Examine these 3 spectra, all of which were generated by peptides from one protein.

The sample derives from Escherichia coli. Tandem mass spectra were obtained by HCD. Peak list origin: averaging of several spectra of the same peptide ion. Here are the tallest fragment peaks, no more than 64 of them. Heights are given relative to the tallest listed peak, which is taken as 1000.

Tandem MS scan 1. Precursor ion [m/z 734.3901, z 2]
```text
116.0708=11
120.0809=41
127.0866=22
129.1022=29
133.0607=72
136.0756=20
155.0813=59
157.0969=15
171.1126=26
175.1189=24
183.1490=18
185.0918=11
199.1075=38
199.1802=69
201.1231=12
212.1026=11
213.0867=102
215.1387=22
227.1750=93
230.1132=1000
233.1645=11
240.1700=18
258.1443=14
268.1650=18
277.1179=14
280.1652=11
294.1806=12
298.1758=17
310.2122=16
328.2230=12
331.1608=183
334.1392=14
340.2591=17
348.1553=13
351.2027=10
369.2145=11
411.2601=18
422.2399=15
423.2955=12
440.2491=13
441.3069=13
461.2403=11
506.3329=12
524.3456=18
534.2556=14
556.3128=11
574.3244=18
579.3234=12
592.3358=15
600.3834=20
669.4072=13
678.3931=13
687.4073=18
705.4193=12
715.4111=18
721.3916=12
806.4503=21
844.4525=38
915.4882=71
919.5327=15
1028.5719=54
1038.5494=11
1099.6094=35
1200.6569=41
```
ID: LLLTTYFEGVTPN - 99%
Identified fragments: 133.0607 y1 +N, 230.1132 y2 +P, 331.1608 y3 +T, 227.1750 b2 +LL, 340.2591 b3 +L, 441.3069 b4 +T, 705.4193 b6 +TY, 1038.5494 b9 +FEG, 212.1026 y2-H2O, 213.0867 y2-NH3, 423.2955 b4-H2O, 524.3456 b5-H2O, 687.4073 b6-H2O, 199.1802 a2, 129.1022 GV-CO internal, 157.0969 GV internal, 171.1126 TP-CO internal, 199.1075 TP internal, 201.1231 VT internal, 215.1387 LT internal, 258.1443 GVT internal, 277.1179 FE internal, 280.1652 VTP-H2O internal, 298.1758 VTP internal, 310.2122 LLT-H2O internal, 328.2230 LLT internal, 334.1392 FEG internal, 120.0809 F immonium, 136.0756 Y immonium

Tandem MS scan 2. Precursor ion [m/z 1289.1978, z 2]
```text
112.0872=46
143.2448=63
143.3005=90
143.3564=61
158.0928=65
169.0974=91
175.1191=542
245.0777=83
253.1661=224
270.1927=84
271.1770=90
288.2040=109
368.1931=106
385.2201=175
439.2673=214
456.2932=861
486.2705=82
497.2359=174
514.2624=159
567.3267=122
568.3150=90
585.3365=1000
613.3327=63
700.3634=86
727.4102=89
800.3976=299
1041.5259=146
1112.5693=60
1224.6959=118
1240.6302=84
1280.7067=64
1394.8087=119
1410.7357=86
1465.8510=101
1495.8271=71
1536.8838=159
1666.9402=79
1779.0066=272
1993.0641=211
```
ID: LRDEVADLEAAGIGIIQIDEPALR - 99%
Identified fragments: 175.1191 y1 +R, 288.2040 y2 +L, 456.2932 y4 +PA, 585.3365 y5 +E, 700.3634 y6 +D, 1224.6959 y11, 1394.8087 y13 +GI, 1465.8510 y14 +A, 1536.8838 y15 +A, 1779.0066 y17 +LE, 270.1927 b2 +LR, 385.2201 b3 +D, 514.2624 b4 +E, 613.3327 b5 +V, 1041.5259 b9, 1112.5693 b10 +A, 1240.6302 b12 +AG, 1410.7357 b14 +IG, 1993.0641 b19, 158.0928 y1-NH3, 271.1770 y2-NH3, 439.2673 y4-NH3, 567.3267 y5-H2O, 568.3150 y5-NH3, 253.1661 b2-NH3, 368.1931 b3-NH3, 497.2359 b4-NH3, 486.2705 a4, 1280.7067 prec-NH3++, 169.0974 PA internal, 245.0777 DE internal, 112.0872 R-NH3 immonium

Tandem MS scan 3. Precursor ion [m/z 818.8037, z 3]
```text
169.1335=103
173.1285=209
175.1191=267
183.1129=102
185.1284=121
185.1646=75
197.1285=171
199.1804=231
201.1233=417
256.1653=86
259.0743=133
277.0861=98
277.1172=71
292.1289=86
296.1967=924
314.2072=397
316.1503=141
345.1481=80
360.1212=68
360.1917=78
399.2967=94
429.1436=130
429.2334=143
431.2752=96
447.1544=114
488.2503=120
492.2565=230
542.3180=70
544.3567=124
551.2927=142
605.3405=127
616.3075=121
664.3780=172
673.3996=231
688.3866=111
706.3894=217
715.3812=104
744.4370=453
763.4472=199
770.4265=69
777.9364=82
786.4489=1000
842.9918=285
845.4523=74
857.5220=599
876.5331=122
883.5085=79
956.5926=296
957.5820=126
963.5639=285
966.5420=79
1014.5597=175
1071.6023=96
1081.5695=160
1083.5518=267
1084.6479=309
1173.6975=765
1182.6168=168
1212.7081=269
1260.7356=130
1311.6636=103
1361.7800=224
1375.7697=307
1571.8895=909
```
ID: LSLLN(+0.98)DILPVYQQVLAELAKRG - 99%
Identified fragments: 431.2752 y4, 544.3567 y5 +L, 673.3996 y6 +E, 744.4370 y7 +A, 857.5220 y8 +L, 956.5926 y9 +V, 1084.6479 y10 +Q, 1212.7081 y11 +Q, 1375.7697 y12 +Y, 688.3866 y12++, 1571.8895 y14 +PV, 786.4489 y14++, 842.9918 y15++ +L, 1014.5597 y18++ +N(+0.98)DI, 201.1233 b2 +LS, 314.2072 b3 +L, 542.3180 b5 +LN(+0.98), 770.4265 b7 +DI, 883.5085 b8 +L, 777.9364 y14-NH3++, 183.1129 b2-H2O, 296.1967 b3-H2O, 173.1285 a2, 169.1335 PV-CO internal, 185.1284 LA internal, 197.1285 PV internal, 292.1289 YQ internal, 360.1917 PVY internal, 429.2334 SLLN(+0.98) internal, 488.2503 PVYQ internal, 616.3075 PVYQQ internal, 715.3812 PVYQQV internal, 957.5820 y9 M+1

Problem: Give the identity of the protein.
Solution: 5-methyltetrahydropteroyltriglutamate--homocysteine methyltransferase (metE, P25665).

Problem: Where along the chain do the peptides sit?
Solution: LSLLNDILPVYQQVLAELAKRG (181-202), LLLTTYFEGVTPN (238-250), LRDEVADLEAAGIGIIQIDEPALR (581-604).

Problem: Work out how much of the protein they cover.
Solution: Residue count: 59 covered of 753 total (8%).